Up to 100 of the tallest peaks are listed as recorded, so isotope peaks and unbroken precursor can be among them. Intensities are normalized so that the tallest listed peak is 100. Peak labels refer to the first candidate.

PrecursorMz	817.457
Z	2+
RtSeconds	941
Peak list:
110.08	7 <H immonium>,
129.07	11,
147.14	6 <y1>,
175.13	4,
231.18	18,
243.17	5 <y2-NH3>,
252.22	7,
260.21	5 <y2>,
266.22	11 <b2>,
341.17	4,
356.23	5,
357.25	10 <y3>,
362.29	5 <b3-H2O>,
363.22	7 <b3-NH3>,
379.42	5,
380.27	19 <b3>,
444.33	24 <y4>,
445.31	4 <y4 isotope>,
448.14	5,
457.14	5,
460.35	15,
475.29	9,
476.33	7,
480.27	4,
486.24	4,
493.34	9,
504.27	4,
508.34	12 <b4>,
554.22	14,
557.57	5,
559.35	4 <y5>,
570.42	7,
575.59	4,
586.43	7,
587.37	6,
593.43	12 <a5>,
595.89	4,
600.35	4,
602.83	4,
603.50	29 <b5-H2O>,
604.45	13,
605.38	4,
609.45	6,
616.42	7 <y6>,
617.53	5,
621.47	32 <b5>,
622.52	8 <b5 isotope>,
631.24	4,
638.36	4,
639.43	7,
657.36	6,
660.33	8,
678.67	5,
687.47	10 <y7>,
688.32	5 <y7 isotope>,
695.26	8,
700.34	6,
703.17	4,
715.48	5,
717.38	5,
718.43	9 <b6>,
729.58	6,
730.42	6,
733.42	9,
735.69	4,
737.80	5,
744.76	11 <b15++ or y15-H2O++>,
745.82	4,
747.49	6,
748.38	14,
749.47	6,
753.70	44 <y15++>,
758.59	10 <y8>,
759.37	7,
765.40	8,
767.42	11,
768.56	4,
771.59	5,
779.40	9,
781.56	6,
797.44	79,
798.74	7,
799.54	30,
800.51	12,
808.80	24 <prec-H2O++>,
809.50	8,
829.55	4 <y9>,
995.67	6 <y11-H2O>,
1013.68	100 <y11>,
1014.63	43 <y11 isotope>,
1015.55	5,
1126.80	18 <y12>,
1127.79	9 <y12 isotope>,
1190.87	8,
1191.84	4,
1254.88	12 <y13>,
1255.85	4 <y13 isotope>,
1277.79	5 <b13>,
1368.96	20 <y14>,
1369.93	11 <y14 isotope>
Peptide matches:
1. KHNKIPSAAAGDSPIK - 99%
Theoretical neutral mass: 1632.8948 Da | Bonds covered: 15 of 15 | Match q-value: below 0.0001 | Source protein: Microneme protein 21 (TGRH88_042550, A0A7J6K0L7) | Stretches of unproven order: none

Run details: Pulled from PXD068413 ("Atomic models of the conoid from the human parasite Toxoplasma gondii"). Biological source: Toxoplasma gondii. The protein sample was treated with trypsin for digestion. Acquisition instrument: Orbitrap Eclipse. Fragments were measured at unit resolution, so match them within 0.5 m/z.